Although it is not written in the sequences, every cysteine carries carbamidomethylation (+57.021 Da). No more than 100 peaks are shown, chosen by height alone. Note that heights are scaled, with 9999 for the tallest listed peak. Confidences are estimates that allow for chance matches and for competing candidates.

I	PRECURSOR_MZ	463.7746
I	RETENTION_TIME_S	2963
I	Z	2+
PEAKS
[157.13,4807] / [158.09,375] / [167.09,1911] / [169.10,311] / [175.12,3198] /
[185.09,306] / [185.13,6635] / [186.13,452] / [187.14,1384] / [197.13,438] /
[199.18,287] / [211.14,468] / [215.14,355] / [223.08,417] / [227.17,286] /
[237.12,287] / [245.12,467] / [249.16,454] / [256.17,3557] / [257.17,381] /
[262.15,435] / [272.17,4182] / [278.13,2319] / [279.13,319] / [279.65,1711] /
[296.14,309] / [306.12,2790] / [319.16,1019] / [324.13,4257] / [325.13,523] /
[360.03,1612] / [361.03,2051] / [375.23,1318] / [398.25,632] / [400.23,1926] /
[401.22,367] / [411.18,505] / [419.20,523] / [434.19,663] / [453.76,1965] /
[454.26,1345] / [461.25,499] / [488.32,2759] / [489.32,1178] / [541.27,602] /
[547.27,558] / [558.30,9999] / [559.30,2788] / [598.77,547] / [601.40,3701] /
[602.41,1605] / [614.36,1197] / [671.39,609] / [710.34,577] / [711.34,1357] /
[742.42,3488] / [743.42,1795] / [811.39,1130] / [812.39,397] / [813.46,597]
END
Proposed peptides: {"LAALPANTR": "confident"}
Elemental formula: C40H71N13O12
Precursor error: +0.1 ppm
Cleavages seen: 6 of 8
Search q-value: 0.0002
Protein match: Hydroxyacylglutathione hydrolase (gloB, Q9I2T1)
Position in protein: 157-165
Taxon: Pseudomonas aeruginosa
Observed mass: 925.535 Da
Fragment ions: y1 (175.12); y4 (461.25); y5 (558.30); y5^2+ (279.65); y6 (671.39); y7 (742.42); y8 (813.46); b2 (185.13); b3 (256.17); y1-NH3 (158.09); y5-NH3 (541.27); a2 (157.13); internal PA (169.10); internal LP (211.14); b2 M+1 (186.13); b3 M+1 (257.17); y5 M+1 (559.30); y7 M+1 (743.42)
Looks chimeric with: ITYIDGDK (2+, m/z 462.74): b2 (215.14); y3 (319.16); y4 (434.19); y5 (547.27); y6 (710.34); y7 (811.39)

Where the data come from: Source species: Pseudomonas aeruginosa PAO1. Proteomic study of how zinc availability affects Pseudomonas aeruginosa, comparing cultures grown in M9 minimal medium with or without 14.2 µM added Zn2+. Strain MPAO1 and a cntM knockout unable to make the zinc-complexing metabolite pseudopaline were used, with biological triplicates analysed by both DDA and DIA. Sample conditions: material: cells; medium: M9 minimal medium; time: 16 h (mid-log phase). Enzyme used for proteolysis: trypsin. Data were collected on Q Exactive.